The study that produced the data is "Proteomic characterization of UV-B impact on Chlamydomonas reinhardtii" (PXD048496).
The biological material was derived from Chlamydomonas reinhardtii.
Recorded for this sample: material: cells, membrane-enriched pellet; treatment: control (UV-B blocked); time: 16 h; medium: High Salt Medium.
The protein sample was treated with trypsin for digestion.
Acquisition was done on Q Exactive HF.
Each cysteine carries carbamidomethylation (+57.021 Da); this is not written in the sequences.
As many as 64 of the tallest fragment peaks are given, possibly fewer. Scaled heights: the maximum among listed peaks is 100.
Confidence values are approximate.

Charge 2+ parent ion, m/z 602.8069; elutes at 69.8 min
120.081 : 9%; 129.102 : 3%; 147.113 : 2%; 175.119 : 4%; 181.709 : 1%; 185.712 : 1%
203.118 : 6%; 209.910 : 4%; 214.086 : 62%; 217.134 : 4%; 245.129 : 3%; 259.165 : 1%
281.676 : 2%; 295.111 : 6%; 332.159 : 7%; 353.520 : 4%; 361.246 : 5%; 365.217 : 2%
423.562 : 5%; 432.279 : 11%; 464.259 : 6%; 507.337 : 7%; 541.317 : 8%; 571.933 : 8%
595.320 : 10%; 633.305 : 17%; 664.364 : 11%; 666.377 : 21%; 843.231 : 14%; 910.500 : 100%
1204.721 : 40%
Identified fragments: y1 = 147.113; y3 = 361.246; y4 = 432.279; y6 = 666.377; y8 = 910.500; b2 = 295.111; y1-H2O = 129.102; PF-CO internal = 217.134; PF internal = 245.129; PFS internal = 332.159; immonium F = 120.081
Possible identities:
* FM(ox)PFSFATLK [high, 99%]
Molecular formula: C59H85N11O14S | Calculated mass: 1203.5998 Da | Cleavages seen: 5 of 9 | Protein's organism: Chlamydomonas reinhardtii | Observed mass: 1203.599 Da